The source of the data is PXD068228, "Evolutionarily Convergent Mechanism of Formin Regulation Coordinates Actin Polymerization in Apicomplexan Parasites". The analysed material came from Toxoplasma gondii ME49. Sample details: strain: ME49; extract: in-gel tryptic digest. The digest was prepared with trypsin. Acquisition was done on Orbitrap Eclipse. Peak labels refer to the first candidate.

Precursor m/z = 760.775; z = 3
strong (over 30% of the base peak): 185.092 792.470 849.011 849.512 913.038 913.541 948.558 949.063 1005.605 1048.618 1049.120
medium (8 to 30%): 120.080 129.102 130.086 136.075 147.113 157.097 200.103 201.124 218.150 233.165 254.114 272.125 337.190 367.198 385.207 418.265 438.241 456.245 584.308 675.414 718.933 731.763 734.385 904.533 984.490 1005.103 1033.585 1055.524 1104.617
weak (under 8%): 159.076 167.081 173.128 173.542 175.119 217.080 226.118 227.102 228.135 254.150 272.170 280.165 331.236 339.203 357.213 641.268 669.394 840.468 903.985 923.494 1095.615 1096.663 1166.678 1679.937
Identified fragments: 120.080 -> imm F | 129.102 -> y1-H2O | 130.086 -> y1-NH3 | 147.113 -> y1 | 157.097 -> a2 | 159.076 -> internal AS | 167.081 -> b2-H2O | 185.092 -> b2 | 200.103 -> internal AQ | 201.124 -> y2-NH3 | 218.150 -> y2 | 228.135 -> internal VAG | 254.114 -> b3-H2O | 272.125 -> b3 | 331.236 -> y3 | 357.213 -> y8-NH3 2+ | 367.198 -> b4-H2O | 385.207 -> b4 | 418.265 -> y4 | 438.241 -> b5-H2O | 456.245 -> b5 | 584.308 -> b6 | 675.414 -> y14 2+ | 718.933 -> y15 2+ | 731.763 -> y22 3+ | 792.470 -> y16 2+ | 849.011 -> y17 2+ | 849.512 -> y17 2+ iso1 | 904.533 -> y18-NH3 2+ | 913.038 -> y18 2+ | 913.541 -> y18 2+ iso1 | 948.558 -> y19 2+ | 949.063 -> y19 2+ iso1 | 1005.103 -> y20 2+ | 1005.605 -> y20 2+ iso1 | 1048.618 -> y21 2+ | 1049.120 -> y21 2+ iso1 | 1096.663 -> y12
Proposed sequence: SPSLAQLFSPRPVVAGALASLAK - 99%
Monoisotopic mass: 2279.3002 Da
Share of listed intensity explained: 81%
Cleavages seen: 14 of 22
Protein match: Sec7 domain-containing protein (TGME49_232190, A0A125YQ40)
Position in protein: 294-316
Taxon: Toxoplasma gondii
Neutral mass: 2279.303 Da
Stretches of unproven order: P10-R11, P12-A19